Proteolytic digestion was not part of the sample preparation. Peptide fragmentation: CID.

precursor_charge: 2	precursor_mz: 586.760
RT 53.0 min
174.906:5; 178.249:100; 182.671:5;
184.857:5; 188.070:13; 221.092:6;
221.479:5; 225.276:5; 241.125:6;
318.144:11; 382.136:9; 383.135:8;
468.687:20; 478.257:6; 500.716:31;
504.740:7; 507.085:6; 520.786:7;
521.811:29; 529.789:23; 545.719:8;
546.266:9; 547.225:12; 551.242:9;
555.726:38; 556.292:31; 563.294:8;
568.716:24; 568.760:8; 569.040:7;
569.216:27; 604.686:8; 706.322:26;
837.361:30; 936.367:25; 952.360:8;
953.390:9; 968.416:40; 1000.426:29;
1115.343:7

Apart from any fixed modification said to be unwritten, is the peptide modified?
Yes, it has oxidation on M8.

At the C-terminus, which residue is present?
That is tryptophan (W).

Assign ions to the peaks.
968.42 is b8 | 500.72 is y7(2+) | 837.36 is y6 | 1000.43 is y7 | 706.32 is y5 | 318.14 is b3-H2O | 551.24 is y8(2+)

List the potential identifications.
ATYMKPEM(+15.99)W
Confidence in the match: 0.90
Close rivals: ATYM(+15.99)KPEMW (confidence 0.05)
These differ only in where the modification sits.